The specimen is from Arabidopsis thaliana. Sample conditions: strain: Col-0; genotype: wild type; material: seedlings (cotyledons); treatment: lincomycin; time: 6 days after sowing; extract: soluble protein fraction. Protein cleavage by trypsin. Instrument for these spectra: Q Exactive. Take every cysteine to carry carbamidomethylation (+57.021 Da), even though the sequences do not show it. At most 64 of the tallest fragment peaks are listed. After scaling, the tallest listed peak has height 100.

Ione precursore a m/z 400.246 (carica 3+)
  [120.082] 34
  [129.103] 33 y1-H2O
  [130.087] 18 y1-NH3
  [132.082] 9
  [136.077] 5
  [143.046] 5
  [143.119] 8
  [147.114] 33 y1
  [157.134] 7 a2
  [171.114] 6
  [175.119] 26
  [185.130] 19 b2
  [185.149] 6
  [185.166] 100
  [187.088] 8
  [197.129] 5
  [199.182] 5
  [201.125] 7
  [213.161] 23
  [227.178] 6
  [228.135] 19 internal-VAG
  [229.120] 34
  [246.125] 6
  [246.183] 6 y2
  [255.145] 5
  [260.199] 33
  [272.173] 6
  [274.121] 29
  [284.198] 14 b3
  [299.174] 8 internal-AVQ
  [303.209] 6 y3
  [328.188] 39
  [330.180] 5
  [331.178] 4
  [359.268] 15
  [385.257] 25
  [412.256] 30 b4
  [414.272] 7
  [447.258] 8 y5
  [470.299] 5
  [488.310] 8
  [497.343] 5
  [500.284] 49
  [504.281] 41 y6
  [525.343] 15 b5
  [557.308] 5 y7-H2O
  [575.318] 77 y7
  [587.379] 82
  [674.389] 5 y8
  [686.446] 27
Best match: LAVQLVAGGSGVK
Confidence: 99%
Chemical formula: C53H95N15O16
Calculated mass: 1197.7081 Da
Share of listed intensity explained: 35%
Backbone bonds with an ion: 10 of 12
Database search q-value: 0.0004
Neutral mass: 1197.716 Da
Residues whose order the peaks leave open: L1-A2, G9-S10